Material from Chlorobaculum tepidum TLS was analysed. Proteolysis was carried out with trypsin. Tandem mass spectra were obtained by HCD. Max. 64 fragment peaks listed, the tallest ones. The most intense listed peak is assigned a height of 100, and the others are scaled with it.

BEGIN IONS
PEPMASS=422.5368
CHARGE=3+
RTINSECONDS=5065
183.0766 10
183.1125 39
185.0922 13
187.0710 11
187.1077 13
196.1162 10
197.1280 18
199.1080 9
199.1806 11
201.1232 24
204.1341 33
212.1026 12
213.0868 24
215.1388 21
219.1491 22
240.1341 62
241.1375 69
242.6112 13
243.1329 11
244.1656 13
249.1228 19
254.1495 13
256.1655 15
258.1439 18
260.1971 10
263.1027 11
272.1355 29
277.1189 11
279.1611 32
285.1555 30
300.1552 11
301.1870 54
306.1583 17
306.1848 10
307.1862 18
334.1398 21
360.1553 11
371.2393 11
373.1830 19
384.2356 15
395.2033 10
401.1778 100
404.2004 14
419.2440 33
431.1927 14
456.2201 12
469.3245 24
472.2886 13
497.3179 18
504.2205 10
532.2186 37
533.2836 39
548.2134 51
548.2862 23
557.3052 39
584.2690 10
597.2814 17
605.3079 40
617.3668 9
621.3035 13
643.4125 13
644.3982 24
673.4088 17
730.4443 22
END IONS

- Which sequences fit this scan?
  - RDEM[Oxidation]LGELMR (prob. 99%)

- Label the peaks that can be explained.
  306.1583 [y2] | 419.2440 [y3] | 548.2862 [y4] | 605.3079 [y5] | 272.1355 [b2] | 401.1778 [b3] | 548.2134 [b4] | 373.1830 [a3] | 300.1552 [internal LGE] | 431.1927 [internal GELM]